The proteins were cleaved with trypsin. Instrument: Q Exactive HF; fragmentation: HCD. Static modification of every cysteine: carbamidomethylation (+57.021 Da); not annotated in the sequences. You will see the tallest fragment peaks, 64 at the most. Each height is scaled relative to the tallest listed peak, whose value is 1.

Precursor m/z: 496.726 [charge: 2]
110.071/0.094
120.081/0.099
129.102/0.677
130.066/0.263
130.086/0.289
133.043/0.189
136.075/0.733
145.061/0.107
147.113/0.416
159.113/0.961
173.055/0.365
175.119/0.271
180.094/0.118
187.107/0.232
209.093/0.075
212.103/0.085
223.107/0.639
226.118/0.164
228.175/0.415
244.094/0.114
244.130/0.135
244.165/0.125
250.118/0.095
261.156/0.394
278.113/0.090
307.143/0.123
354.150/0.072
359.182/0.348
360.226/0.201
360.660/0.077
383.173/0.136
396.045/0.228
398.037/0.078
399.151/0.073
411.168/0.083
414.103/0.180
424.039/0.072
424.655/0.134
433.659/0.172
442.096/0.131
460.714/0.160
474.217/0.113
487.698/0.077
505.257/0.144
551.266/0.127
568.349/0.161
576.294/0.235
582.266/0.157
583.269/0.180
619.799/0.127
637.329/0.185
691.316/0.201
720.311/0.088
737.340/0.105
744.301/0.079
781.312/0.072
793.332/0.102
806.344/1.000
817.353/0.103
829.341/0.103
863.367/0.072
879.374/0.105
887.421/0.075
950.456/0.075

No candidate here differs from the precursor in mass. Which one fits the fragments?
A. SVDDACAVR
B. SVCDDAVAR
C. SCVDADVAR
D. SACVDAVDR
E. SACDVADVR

Option A: SVDDACAVR. Count the b and y ions that match: 6 for A, 3 for B, 1 for C, 1 for D and 1 for E.

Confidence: 0.99
Ion assignments: imm. C(cam) 133.043 | a2 159.113 | y1 175.119 | b2 187.107 | b4-H2O 399.151 | y4 505.257 | y5 576.294 | y6 691.316 | y7 806.344 | y8-H2O 887.421